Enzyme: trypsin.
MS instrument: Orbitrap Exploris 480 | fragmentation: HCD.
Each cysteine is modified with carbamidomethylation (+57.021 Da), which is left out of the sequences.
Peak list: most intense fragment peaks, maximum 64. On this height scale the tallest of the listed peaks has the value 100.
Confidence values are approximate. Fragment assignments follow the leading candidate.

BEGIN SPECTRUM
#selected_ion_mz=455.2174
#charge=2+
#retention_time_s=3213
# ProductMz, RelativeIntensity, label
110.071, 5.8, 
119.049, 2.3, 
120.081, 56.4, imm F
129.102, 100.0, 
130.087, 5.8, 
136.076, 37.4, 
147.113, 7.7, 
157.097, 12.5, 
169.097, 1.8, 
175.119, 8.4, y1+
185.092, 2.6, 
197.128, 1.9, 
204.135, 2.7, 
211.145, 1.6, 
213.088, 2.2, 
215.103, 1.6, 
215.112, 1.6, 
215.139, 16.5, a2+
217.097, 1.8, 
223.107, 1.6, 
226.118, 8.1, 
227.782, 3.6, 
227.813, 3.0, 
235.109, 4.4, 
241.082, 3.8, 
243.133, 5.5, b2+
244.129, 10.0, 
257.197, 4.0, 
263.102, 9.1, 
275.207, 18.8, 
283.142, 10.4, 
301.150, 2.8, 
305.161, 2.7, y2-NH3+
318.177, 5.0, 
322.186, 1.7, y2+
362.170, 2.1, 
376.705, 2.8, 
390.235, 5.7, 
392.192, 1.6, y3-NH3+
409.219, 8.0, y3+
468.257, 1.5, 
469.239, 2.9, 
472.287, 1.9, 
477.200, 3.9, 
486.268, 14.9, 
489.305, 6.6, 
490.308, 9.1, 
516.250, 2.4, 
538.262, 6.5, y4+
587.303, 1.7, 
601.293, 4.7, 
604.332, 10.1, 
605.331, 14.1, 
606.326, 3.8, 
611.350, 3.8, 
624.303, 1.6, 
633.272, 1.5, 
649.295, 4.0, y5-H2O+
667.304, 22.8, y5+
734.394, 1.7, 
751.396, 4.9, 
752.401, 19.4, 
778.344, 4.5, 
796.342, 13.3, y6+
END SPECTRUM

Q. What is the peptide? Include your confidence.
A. {"LEEESFR": "99%"}
Probably co-isolated: GVFDVDKK, 2+, precursor 454.25. Ions: y1+ 147.113, b2+ 157.097, y2+ 275.207, y3+ 390.235, y4+ 489.305, y5+ 604.332, y6+ 751.396